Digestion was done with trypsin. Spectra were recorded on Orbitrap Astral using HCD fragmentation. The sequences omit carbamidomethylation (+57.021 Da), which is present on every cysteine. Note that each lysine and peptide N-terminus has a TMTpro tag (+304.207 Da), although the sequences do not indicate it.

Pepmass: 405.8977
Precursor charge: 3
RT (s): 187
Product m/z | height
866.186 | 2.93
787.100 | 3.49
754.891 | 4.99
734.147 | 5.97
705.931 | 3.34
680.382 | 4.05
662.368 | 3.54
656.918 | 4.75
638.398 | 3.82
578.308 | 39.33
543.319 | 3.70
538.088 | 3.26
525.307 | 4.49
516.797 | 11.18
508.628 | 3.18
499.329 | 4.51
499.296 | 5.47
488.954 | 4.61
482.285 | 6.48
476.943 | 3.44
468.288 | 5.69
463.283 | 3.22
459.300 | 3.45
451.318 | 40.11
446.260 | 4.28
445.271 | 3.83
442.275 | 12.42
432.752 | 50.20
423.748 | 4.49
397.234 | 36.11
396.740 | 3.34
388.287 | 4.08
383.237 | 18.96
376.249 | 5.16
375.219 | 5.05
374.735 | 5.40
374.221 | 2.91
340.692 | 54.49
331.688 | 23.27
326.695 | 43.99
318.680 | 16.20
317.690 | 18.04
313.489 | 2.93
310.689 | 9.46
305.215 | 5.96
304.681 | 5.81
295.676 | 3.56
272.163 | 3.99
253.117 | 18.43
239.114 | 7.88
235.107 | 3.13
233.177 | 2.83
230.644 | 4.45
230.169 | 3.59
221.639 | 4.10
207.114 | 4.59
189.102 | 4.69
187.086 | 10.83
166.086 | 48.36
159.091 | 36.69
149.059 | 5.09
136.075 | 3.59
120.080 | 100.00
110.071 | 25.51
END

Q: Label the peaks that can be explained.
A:
ion	m/z
y1	166.086
y2	253.117
b1	442.275
b1(2+)	221.639
b2	543.319
b2(2+)	272.163
b3	680.382
b3(2+)	340.692
b4(2+)	397.234
b5(2+)	432.752
b6(2+)	482.285
y2-H2O	235.107
b2-H2O	525.307
b3-H2O	662.368
b3-H2O(2+)	331.688
b5-H2O(2+)	423.748
b7-H2O(2+)	516.797
TH internal	239.114
H immonium	110.071
F immonium	120.080
tag ion	305.215

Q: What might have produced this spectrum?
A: HTHLAVSF
Estimated confidence: near certain, 99%
Other candidates: none found

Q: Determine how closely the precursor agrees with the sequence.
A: The deviation from the calculated m/z of 405.8984 is -1.6 ppm.

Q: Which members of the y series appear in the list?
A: y1 and y2.

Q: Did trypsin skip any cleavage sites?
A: It has none.